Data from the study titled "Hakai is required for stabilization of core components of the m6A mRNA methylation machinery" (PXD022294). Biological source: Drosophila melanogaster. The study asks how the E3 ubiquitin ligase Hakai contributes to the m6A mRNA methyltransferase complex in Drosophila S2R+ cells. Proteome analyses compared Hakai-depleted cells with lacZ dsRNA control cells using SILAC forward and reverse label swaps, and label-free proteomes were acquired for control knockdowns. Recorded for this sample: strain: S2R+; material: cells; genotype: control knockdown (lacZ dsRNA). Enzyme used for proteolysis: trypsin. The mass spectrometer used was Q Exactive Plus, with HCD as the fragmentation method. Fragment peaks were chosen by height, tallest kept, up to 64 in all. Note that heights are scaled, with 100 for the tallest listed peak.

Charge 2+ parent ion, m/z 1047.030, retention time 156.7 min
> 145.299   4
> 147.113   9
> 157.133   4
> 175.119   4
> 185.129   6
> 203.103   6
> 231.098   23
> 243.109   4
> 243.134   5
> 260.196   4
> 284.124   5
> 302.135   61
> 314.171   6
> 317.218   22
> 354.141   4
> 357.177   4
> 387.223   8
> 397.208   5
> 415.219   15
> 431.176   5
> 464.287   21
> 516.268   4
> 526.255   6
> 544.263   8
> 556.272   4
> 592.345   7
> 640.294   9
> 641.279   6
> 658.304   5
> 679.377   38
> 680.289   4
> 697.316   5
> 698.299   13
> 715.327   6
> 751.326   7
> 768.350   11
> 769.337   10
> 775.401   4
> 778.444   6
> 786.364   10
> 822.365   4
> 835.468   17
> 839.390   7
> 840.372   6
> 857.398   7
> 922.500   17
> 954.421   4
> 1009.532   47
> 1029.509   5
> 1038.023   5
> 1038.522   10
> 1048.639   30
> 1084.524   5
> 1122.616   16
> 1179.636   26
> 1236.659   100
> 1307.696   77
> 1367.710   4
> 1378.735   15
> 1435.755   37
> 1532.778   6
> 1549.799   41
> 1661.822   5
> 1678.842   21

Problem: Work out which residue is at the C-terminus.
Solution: Lysine [K].

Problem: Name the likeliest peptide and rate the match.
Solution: {"TEALENGAAGGLSSGVSQFGLK": 0.99}

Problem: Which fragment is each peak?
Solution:
1236.659 → y(13)
1307.696 → y(14)
302.135 → b(3)
1009.532 → y(10)
1549.799 → y(17)
679.377 → y(6)
1435.755 → y(16)
1179.636 → y(12)
231.098 → b(2)
317.218 → y(3)
1678.842 → y(18)
464.287 → y(4)
835.468 → y(8)
922.500 → y(9)
1122.616 → y(11)
1378.735 → y(15)
415.219 → b(4)
698.299 → b(7)-NH3
768.350 → b(8)-H2O
769.337 → b(8)-NH3
786.364 → b(8)
1038.522 → p-NH3++
147.113 → y(1)
640.294 → b(6)-H2O
387.223 → a(4)
544.263 → b(5)
839.390 → b(9)-H2O
592.345 → y(5)
857.398 → b(9)
314.171 → int EAL
185.129 → int AL
840.372 → b(9)-NH3
641.279 → b(6)-NH3
526.255 → b(5)-H2O
778.444 → y(7)
1532.778 → y(17)-NH3
715.327 → b(7)
203.103 → a(2)
658.304 → b(6)
243.134 → int LE
397.208 → b(4)-H2O
1038.023 → p-H2O++
284.124 → b(3)-H2O
1661.822 → y(18)-NH3
1084.524 → b(12)
697.316 → b(7)-H2O
157.133 → int AL-CO
775.401 → y(17)++
243.109 → int NGA
954.421 → b(11)-NH3
516.268 → a(5)
260.196 → y(2)
357.177 → int LEN

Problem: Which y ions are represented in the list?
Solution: y1, y2, y3, y4, y5, y6, y7, y8, y9, y10, y11, y12, y13, y14, y15, y16, y17 and y18.

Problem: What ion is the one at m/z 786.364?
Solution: At m/z 786.364 the ion is b(8), which denotes the first 8 residues (TEALENGA), charge 1+.